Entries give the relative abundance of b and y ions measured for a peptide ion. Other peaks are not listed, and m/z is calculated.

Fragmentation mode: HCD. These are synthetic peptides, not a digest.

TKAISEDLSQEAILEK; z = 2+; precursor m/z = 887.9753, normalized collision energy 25
147.113 13 y1
230.150 52 b2
276.155 21 y2
301.187 32 b3
389.239 46 y3
414.271 46 b4
501.303 11 b5
502.324 13 y4
573.361 15 y5
601.799 6 b11^2
630.346 17 b6
637.317 11 b12^2
637.827 4 y11^2
681.343 2 y12^2
693.859 7 b13^2
702.403 9 y6
737.885 1 y13^2
745.373 20 b7
750.401 4 b14^2
773.404 2 y14^2
814.923 6 b15^2
830.462 11 y7
837.451 14 y15^2
858.457 19 b8
917.494 39 y8
945.489 8 b9
1030.578 23 y9
1073.547 6 b10
1145.605 34 y10
1202.590 11 b11
1273.627 15 b12
1274.647 30 y11
1361.679 100 y12
1386.711 30 b13
1474.764 33 y13
1499.795 14 b14
1545.801 66 y14
1628.838 7 b15

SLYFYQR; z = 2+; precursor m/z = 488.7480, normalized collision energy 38
175.119 40 y1
201.123 30 b2
303.178 8 y2
466.241 40 y3
613.309 68 y4
776.373 100 y5

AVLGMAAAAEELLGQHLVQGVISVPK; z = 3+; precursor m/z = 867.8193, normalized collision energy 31
147.113 4 y1
171.113 66 b2
244.166 100 y2
284.197 16 b3
341.218 30 b4
343.234 9 y3
350.224 1 y7^2
414.253 1 y8^2
430.266 15 y4
472.259 11 b5
543.350 5 y5
588.859 3 y11^2
614.333 8 b7
642.419 1 y6
652.888 1 y12^2
681.399 8 y13^2
685.370 4 b8
699.440 5 y7
737.941 4 y14^2
756.407 2 b9
781.903 1 b16^2
794.483 5 y15^2
827.499 5 y8
859.004 6 y16^2
885.450 1 b10
923.525 10 y17^2
926.567 5 y9
959.044 21 y18^2
980.520 1 b20^2
994.562 25 y19^2
1014.492 1 b11
1030.081 27 y20^2
1039.651 3 y10
1065.599 28 y21^2
1127.577 1 b12
1131.120 7 y22^2
1159.630 23 y23^2
1176.710 6 y11
1216.172 11 y24^2
1304.769 2 y12
1361.790 8 y13
1474.874 3 y14
1717.001 1 y16

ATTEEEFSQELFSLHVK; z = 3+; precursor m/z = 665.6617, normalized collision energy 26
147.113 6 y1
173.092 38 b2
246.181 10 y2
365.716 7 y6^2
383.240 12 y3
403.182 1 b4
422.258 5 y7^2
486.779 2 y8^2
496.324 7 y4
532.225 2 b5
550.809 2 y9^2
583.356 30 y5
594.325 10 y10^2
661.268 2 b6
667.859 20 y11^2
730.425 53 y6
732.380 17 y12^2
796.901 64 y13^2
843.509 28 y7
861.423 42 y14^2
911.947 100 y15^2
962.470 7 y16^2
972.551 21 y8
1100.610 7 y9
1187.642 9 y10
1334.710 4 y11

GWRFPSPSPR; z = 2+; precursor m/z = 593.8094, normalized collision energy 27
175.119 49 y1
244.108 28 b2
272.172 13 y2
400.209 47 b3
456.257 17 y4
472.259 11 y8^2
547.278 19 b4
565.299 33 y9^2
640.341 100 y6
787.410 83 y7
915.447 56 b8

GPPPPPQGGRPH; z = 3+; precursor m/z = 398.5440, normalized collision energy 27
155.081 36 b2
252.134 5 b3
253.130 2 y2
262.140 1 y5^2
326.170 1 y6^2
349.187 5 b4
374.696 24 y7^2
423.222 94 y8^2
446.240 4 b5
466.252 1 y4
471.749 81 y9^2
520.275 100 y10^2
523.274 16 y5
543.293 1 b6
651.332 5 y6
748.385 18 y7
845.438 24 y8
942.490 3 y9

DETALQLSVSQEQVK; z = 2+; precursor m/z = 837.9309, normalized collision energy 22
147.113 11 y1
245.077 6 b2
246.181 7 y2
346.124 12 b3
374.240 7 y3
417.162 31 b4
503.282 13 y4
530.246 36 b5
573.312 4 y10^2
629.854 6 y11^2
631.341 13 y5
658.304 28 b6
665.372 3 y12^2
715.896 15 y13^2
718.373 58 y6
771.388 38 b7
817.441 29 y7
858.420 10 b8
904.473 100 y8
957.489 5 b9
1017.557 70 y9
1044.521 4 b10
1145.616 69 y10
1258.700 26 y11
1301.622 3 b12
1329.737 7 y12
1429.681 4 b13
1430.785 1 y13
1528.749 7 b14

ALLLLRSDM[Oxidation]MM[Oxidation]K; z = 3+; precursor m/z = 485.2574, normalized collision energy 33
147.113 24 y1
185.128 66 b2
294.148 12 y2
298.213 12 b3
411.297 1 b4
425.189 4 y3
465.696 4 y7^2
515.292 12 b9^2
522.238 34 y8^2
572.224 5 y4
578.780 64 y9^2
635.322 100 y10^2
691.864 8 y11^2
774.283 3 y6
1043.468 3 y8

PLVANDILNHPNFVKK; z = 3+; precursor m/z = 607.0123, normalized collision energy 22
147.113 14 y1
211.144 46 b2
310.213 16 b3
366.724 3 y6^2
381.250 6 b4
435.253 3 y7^2
544.298 12 b10^2
605.359 14 y10^2
610.320 7 b6
649.846 5 b12^2
662.872 4 y11^2
719.894 14 y12^2
723.380 7 b13^2
732.440 9 y6
755.412 41 y13^2
772.915 6 b14^2
804.946 100 y14^2
836.962 13 b15^2
861.489 16 y15^2

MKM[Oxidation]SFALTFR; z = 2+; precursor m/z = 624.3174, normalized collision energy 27
175.119 21 y1
260.143 61 b2
322.187 8 y2
407.178 27 b3
423.235 18 y3
536.319 12 y4
558.797 52 y9^2
607.356 34 y5
754.425 23 y6
841.457 80 y7
988.492 100 y8

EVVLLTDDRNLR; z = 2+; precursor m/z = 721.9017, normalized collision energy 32
175.119 59 y1
229.118 86 b2
328.187 100 b3
402.246 21 y3
441.271 36 b4
501.770 8 y8^2
554.355 11 b5
558.347 68 y4
607.846 38 y10^2
657.380 30 y11^2
673.374 29 y5
889.449 20 y7
1002.533 12 y8
1115.617 11 y9
1155.600 9 b10

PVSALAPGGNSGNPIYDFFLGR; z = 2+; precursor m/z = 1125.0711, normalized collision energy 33
175.119 8 y1
197.128 24 b2
232.140 11 y2
284.160 38 b3
345.224 8 y3
355.198 71 b4
468.282 47 b5
492.293 9 y4
539.319 30 b6
639.361 62 y5
754.388 12 y6
855.915 24 y16^2
917.452 15 y7
1127.588 36 y9
1241.631 5 y10
1298.653 8 y11
1385.685 6 y12
1499.728 4 y13
1556.749 5 y14
1613.771 11 y15
1710.823 100 y16
1781.861 17 y17

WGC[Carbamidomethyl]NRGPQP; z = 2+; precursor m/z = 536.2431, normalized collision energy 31
116.071 86 y1
244.108 18 b2
244.129 2 y2
366.156 3 b6^2
404.139 7 b3
414.682 48 b7^2
478.711 40 b8^2
554.305 9 y5
668.347 23 y6
674.283 13 b5
731.304 11 b6
828.378 42 y7
885.400 100 y8
956.416 63 b8